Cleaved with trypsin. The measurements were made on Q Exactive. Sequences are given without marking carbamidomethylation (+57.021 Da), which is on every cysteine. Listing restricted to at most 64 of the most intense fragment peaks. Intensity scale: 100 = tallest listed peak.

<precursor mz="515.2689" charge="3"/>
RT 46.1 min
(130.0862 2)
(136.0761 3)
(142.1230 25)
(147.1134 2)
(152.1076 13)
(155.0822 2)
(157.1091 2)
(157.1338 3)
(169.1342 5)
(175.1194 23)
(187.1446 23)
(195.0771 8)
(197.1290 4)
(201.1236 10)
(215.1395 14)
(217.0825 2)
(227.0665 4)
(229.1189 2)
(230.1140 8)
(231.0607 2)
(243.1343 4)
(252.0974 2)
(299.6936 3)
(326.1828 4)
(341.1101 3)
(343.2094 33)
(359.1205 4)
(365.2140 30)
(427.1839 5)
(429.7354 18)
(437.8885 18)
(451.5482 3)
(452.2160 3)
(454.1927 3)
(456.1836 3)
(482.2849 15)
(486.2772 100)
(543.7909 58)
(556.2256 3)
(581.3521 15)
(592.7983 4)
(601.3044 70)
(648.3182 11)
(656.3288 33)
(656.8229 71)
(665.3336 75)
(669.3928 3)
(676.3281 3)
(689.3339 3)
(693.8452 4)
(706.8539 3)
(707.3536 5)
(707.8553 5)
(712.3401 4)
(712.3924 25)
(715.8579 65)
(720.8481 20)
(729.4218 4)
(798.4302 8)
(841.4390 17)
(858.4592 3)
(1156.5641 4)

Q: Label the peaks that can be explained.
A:
* 175.1194 = y1 +R
* 343.2094 = y3 +PA
* 299.6936 = y5(2+) +VR
* 729.4218 = y6 +M
* 365.2140 = y6(2+)
* 858.4592 = y7 +E
* 429.7354 = y7(2+)
* 486.2772 = y8(2+) +L
* 543.7909 = y9(2+) +D
* 665.3336 = y11(2+) +QD
* 715.8579 = y12(2+) +T
* 215.1395 = b2 +LT
* 601.3044 = b10(2+)
* 157.1091 = y1-H2O
* 326.1828 = y3-NH3
* 482.2849 = y4-NH3
* 581.3521 = y5-NH3
* 712.3924 = y6-NH3
* 841.4390 = y7-NH3
* 656.3288 = y11-H2O(2+)
* 656.8229 = y11-NH3(2+)
* 706.8539 = y12-H2O(2+)
* 197.1290 = b2-H2O
* 556.2256 = b5-NH3
* 187.1446 = a2
* 201.1236 = DL-CO internal
* 229.1189 = DL internal
* 230.1140 = TQ internal
* 231.0607 = DD internal
* 243.1343 = LE internal
* 359.1205 = QDD internal
* 707.3536 = y12-H2O(2+) M+1
* 707.8553 = y12-H2O(2+) M+2

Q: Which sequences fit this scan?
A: LTQDDLEMVRPAR
Confidence: very high, 99%

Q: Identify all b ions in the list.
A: b2 and b10.